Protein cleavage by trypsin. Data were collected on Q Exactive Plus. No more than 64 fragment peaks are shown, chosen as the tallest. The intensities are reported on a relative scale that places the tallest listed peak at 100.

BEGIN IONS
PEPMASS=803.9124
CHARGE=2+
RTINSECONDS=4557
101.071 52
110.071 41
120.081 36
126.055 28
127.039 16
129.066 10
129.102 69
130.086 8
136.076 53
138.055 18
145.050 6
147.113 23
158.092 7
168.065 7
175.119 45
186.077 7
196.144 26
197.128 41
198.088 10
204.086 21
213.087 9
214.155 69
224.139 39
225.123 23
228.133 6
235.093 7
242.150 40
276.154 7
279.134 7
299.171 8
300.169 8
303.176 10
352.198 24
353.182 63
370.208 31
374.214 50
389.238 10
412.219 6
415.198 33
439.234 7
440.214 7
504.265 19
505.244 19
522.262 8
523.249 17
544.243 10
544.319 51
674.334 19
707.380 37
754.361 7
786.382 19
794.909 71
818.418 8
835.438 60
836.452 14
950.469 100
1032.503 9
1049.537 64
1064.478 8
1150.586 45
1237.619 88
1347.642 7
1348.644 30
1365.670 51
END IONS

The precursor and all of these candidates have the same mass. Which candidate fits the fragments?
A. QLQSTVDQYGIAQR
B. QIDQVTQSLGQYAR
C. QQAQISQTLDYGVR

A - QLQSTVDQYGIAQR. A count of matched b and y ions gives 13 for A, 4 for B and 2 for C.

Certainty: 99%
Annotated peaks:
- 175.119: y1
- 303.176: y2
- 374.214: y3
- 544.319: y5
- 707.380: y6
- 835.438: y7
- 950.469: y8
- 1049.537: y9
- 1150.586: y10
- 1237.619: y11
- 1365.670: y12
- 242.150: b2
- 370.208: b3
- 158.092: y1-NH3
- 818.418: y7-NH3
- 1032.503: y9-NH3
- 1348.644: y12-NH3
- 674.334: y12-H2O++
- 224.139: b2-H2O
- 225.123: b2-NH3
- 352.198: b3-H2O
- 353.182: b3-NH3
- 439.234: b4-H2O
- 440.214: b4-NH3
- 101.071: a1
- 214.155: a2
- 794.909: p-H2O++
- 136.076: Y immonium